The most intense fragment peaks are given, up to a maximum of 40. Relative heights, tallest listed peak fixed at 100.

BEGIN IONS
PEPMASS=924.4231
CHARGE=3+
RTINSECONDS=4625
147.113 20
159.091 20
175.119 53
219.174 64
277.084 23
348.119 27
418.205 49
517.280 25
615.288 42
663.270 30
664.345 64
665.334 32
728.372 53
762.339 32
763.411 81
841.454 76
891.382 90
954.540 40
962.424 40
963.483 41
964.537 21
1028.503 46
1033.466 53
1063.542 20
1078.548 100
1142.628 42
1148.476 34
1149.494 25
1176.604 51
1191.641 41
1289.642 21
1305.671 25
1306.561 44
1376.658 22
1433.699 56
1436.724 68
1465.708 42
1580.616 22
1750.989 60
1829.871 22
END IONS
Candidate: REDFDVEAADSAGNCLDSLVFVAGDR
Probability correct: 0.99
Mods: none; Error: -1.1 ppm; Explained intensity: 47%; Bonds covered: 14 of 25; Species: Homo sapiens
Assignments:
- y1 +R, 175.119
- y4 +AGD, 418.205
- y5 +V, 517.280
- y6 +F, 664.345
- y7 +V, 763.411
- y10 +DSL, 1078.548
- y11 +L, 1191.641
- y14 +GNC, 1465.708
- b5, 663.270
- b6 +V, 762.339
- b7 +E, 891.382
- b8 +A, 962.424
- b9 +A, 1033.466
- b10 +D, 1148.476
- b12 +SA, 1306.561
- b15 +GNC, 1580.616

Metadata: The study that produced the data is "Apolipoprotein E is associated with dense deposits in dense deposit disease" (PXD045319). The sample was prepared from Homo sapiens. Sample conditions: material: laser-microdissected glomeruli (FFPE kidney biopsy); clinical group: dense deposit disease. The protein sample was treated with trypsin for digestion.